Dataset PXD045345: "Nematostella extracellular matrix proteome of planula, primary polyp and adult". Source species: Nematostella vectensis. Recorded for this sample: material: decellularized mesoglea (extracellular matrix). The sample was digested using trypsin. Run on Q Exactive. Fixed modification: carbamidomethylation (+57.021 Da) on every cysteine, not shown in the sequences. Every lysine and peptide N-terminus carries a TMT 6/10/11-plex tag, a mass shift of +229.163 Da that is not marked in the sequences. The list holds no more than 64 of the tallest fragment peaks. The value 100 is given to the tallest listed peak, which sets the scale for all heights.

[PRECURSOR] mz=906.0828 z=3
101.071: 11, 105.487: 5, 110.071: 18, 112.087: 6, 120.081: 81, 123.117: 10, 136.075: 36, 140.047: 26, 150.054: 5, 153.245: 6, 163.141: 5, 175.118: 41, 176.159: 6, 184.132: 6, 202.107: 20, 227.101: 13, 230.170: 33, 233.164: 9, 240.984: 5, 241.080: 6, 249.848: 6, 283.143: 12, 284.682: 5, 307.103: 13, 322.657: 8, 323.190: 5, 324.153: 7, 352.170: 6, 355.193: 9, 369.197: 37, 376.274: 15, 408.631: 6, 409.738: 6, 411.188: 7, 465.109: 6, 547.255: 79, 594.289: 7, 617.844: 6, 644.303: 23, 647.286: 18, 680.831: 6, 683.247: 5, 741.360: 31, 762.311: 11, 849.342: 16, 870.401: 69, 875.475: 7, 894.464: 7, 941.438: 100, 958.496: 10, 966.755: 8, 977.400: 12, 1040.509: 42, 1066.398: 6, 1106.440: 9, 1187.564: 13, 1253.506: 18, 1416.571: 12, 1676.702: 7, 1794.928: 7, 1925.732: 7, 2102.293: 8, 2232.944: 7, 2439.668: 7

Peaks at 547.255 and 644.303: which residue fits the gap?
The gap equals 97.048 and corresponds to proline (P), which has a residue mass of 97.053.

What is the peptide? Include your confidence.
SDDPPEAVFLYFEQSDYDGHR
Certainty: 0.99
Alternative assignments: none in contention

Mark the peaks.
imm(Q) (101.071); imm(H) (110.071); imm(R-17) (112.087); imm(F) (120.081); imm(Y) (136.075); y1 (175.118); int PE (227.101); whole tag (230.170); y5^2 (324.153); y3-17 (352.170); y3 (369.197); b3 (547.255); b4 (644.303); y5 (647.286); b5 (741.360); y6 (762.311); y7 (849.342); b6 (870.401); b7 (941.438); y8 (977.400); b8 (1040.509); y9 (1106.440); b9 (1187.564); y10 (1253.506); y11 (1416.571); y13 (1676.702)